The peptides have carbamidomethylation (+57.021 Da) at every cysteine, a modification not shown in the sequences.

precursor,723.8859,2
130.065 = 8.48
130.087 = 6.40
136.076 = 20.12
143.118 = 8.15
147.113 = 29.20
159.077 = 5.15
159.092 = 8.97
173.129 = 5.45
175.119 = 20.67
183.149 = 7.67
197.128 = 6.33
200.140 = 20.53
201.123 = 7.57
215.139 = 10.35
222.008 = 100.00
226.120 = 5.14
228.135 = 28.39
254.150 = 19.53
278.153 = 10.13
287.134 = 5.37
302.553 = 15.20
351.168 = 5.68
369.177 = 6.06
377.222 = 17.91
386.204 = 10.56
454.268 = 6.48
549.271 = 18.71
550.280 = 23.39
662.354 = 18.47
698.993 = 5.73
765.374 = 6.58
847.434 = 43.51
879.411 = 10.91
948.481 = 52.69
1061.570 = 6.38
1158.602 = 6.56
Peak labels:
mz,ion
147.113,y1
278.153,y2
377.222,y3
549.271,y5
662.354,y6
847.434,y8
948.481,y9
1061.570,y10
159.077,b2
386.204,b4
130.087,y1-NH3
254.150,b3-H2O
369.177,b4-NH3
197.128,internal TL-H2O
200.140,internal LN-CO
215.139,internal TL
228.135,internal LN
287.134,internal TGQ
Proposed peptide: GTLNLTGQLGDVMK
Conf.: 99%
PTMs: none; Error: +1.7 ppm; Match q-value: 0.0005; Stretches of unproven order: G1-T2, L3-N4, G7-Q8, G10-D11

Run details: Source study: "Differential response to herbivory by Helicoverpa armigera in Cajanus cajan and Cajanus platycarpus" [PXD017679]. The sample analysed here came from Cajanus cajan. Conditions of this sample: material: leaf. Protease: trypsin. The mass spectrometer was Q Exactive HF.